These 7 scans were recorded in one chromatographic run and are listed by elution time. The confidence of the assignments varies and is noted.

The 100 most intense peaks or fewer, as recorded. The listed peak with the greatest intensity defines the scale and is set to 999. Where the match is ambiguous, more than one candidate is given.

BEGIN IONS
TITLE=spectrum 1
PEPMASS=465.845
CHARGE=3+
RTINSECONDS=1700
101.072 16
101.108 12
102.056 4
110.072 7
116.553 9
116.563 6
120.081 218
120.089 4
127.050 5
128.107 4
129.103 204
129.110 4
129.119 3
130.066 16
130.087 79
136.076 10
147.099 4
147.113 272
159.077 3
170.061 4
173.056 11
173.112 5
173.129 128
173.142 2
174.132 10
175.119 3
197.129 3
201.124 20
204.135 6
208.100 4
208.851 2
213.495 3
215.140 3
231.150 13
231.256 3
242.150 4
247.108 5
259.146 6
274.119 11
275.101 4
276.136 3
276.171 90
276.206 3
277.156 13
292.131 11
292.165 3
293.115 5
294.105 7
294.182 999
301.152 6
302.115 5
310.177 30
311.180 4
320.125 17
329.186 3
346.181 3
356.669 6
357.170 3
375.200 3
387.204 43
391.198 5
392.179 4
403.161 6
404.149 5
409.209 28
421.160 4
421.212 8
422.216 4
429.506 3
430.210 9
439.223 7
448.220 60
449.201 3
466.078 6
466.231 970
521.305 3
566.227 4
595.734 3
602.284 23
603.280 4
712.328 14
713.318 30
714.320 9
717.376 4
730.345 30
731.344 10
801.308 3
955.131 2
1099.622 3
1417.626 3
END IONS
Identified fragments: no assignments
Suggested sequence: none found
Precursor neutral mass: 1394.513 Da

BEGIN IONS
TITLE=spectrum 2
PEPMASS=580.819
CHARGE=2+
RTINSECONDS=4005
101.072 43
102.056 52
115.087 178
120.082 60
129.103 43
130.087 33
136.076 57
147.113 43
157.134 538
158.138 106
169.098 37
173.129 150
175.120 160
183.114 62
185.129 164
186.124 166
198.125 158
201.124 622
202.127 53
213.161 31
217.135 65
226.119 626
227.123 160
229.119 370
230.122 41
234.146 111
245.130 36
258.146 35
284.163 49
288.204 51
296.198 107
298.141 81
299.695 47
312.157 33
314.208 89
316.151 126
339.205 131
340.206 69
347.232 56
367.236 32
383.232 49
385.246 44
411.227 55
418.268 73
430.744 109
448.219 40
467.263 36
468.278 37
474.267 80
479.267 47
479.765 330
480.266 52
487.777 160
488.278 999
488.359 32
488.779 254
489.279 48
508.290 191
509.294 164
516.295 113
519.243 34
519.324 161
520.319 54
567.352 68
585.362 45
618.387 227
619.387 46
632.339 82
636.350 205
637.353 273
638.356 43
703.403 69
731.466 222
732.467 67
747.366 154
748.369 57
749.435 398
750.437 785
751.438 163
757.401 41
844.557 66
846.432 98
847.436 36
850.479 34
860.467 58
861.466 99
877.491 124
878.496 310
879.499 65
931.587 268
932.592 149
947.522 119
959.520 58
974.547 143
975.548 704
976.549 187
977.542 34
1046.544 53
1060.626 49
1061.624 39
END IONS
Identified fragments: no assignments
Suggested sequence: unassigned
Precursor neutral mass: 1159.623 Da
Some peaks fit a peptide that may have been co-isolated: AIPQLQGYLR, charge 2, m/z 579.84; its peaks: y1 (175.120), b2 (185.129), y2 (288.204), y4 (508.290), y5 (636.350), y6 (749.435), y7 (877.491), y8 (974.547)

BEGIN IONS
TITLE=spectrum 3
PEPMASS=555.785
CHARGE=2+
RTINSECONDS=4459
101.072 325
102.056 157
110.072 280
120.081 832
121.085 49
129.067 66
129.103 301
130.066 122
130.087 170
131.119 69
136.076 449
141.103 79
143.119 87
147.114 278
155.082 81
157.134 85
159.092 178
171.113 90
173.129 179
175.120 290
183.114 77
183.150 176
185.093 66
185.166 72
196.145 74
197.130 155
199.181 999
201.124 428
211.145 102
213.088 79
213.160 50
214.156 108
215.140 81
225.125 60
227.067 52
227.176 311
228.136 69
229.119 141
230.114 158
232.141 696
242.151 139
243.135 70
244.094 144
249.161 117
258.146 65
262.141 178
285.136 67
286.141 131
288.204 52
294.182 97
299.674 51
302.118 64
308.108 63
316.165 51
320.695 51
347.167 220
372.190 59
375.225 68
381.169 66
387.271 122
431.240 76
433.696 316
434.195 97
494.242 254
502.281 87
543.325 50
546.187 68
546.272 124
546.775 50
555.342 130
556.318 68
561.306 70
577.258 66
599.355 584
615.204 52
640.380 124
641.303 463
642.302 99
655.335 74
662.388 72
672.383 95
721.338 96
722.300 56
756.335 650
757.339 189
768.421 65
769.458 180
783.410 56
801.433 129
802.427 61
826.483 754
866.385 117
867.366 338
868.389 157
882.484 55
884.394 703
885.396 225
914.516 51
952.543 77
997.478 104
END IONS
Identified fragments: no assignments
Suggested sequence: no confident match
Precursor neutral mass: 1109.555 Da
Some peaks fit a peptide that may have been co-isolated: DGLGGLPDIVR, charge 2, m/z 556.31; its peaks: y1 (175.120), b3 (286.141), y3 (387.271), y5 (599.355), y7 (769.458), y8 (826.483)

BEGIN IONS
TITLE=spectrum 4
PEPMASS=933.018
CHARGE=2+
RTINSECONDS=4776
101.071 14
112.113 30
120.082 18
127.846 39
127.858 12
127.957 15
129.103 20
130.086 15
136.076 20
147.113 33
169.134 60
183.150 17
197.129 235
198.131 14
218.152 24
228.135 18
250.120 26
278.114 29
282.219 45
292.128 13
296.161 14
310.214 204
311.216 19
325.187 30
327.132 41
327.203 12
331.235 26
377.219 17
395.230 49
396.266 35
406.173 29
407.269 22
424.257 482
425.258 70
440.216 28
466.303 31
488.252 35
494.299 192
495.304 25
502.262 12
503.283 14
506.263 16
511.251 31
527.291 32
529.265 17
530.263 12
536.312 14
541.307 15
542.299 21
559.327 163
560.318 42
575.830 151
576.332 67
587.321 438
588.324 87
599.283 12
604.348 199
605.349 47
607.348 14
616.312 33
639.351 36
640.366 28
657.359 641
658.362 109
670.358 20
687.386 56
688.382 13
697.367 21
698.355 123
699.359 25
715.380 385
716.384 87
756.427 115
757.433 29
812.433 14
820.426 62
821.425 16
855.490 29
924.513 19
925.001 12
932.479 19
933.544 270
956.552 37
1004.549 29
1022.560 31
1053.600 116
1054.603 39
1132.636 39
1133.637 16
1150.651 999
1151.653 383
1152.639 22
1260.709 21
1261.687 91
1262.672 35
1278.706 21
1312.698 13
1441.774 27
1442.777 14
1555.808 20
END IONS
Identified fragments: no assignments
Suggested sequence: none found
Precursor neutral mass: 1864.021 Da

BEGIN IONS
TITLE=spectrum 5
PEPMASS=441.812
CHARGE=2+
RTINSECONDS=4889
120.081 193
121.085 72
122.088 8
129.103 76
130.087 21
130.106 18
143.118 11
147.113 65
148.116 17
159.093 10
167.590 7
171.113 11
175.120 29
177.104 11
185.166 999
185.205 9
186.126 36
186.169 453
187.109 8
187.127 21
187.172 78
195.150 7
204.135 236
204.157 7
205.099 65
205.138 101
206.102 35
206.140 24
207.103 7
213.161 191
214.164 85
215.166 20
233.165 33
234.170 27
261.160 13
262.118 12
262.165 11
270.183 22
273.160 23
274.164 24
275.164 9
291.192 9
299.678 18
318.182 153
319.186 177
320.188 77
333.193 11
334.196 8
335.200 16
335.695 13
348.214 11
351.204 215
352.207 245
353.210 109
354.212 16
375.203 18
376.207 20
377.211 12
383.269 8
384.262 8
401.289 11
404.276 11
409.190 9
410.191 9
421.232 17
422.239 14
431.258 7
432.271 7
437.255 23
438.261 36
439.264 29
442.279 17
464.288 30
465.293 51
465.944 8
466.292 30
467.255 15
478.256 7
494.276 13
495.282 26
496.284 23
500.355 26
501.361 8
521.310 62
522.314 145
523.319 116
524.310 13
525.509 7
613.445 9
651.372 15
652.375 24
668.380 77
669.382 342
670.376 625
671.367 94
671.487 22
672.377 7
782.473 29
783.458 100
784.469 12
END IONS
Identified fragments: y1 +R (175.120), y3 +LL (401.289), y4 +V (500.355), y5 +L (613.445), b2 +VL (213.161), b3 +G (270.183), b4 +L (383.269), y3-NH3 (384.262), b2-H2O (195.150), a2 (185.166), y4 M+1 (501.361)
Suggested sequence: VLGLVLLR (tentative)
Precursor neutral mass: 881.609 Da

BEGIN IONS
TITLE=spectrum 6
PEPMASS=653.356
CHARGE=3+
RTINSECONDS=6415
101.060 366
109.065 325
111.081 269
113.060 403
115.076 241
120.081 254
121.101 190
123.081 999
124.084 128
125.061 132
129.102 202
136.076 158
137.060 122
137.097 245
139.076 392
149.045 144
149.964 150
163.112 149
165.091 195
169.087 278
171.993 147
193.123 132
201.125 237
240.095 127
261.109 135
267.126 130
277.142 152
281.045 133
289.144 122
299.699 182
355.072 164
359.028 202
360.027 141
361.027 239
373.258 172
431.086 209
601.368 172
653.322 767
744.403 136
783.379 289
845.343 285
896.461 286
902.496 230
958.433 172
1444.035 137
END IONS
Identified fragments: no assignments
Suggested sequence: no peptide assigned
Precursor neutral mass: 1957.046 Da

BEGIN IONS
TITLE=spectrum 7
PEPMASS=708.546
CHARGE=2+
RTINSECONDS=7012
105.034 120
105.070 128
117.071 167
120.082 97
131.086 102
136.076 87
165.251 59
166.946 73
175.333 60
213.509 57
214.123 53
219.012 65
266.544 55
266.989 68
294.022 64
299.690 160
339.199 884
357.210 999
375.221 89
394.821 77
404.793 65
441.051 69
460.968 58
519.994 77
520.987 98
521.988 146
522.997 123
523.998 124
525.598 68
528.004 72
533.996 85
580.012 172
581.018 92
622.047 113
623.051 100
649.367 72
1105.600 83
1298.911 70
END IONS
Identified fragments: no assignments
Suggested sequence: unassigned
Precursor neutral mass: 1415.077 Da

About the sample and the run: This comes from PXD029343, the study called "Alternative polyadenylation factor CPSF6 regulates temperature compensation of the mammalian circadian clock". Origin (species): Homo sapiens. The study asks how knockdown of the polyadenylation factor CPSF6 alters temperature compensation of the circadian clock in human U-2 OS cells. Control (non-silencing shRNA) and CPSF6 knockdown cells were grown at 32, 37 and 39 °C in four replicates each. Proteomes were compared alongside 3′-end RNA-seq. Sample details: strain: U-2 OS; material: cells. Digestion of the proteins employed trypsin. Tandem mass spectra were obtained on Q Exactive HF by means of HCD fragmentation.